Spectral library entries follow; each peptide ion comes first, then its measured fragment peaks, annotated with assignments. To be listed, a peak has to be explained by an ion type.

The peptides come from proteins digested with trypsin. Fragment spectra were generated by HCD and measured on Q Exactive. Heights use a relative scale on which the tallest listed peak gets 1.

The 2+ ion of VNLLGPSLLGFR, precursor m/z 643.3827
-----
120.080 [0.045] = imm(F)
127.086 [0.014] = GP-CO internal
143.117 [0.013] = LG-CO internal
155.080 [0.011] = GP internal
171.112 [0.011] = LG internal
175.118 [0.071] = y1
185.091 [0.016] = PS internal
186.123 [0.036] = a2
197.091 [0.071] = b2-NH3
199.179 [0.068] = LL-CO internal
200.138 [0.042] = NL-CO internal
201.122 [0.013] = SL internal
214.117 [0.836] = b2
227.174 [0.050] = LL internal
228.133 [0.056] = NL internal
284.195 [0.012] = LLG internal
299.205 [0.028] = a3
309.190 [0.020] = b3-H2O
327.201 [0.490] = b3
341.216 [0.051] = NLL internal
379.206 [0.050] = y3
398.239 [0.026] = NLLG internal
412.291 [0.033] = a4
423.257 [0.012] = b4-NH3
423.744 [0.023] = y8++
440.284 [0.028] = b4
469.314 [0.021] = a5
480.283 [0.023] = y9++
492.290 [0.045] = y4
497.309 [0.019] = b5
536.827 [0.016] = y10++
605.373 [0.019] = y5
634.869 [0.016] = precursor-NH3++
692.401 [0.024] = y6
789.457 [0.398] = y7
828.468 [0.012] = y8-H2O
829.456 [0.020] = y8-NH3
846.477 [1.000] = y8
959.561 [0.402] = y9
1072.643 [0.118] = y10
1186.679 [0.015] = y11
-----
Probability: 99%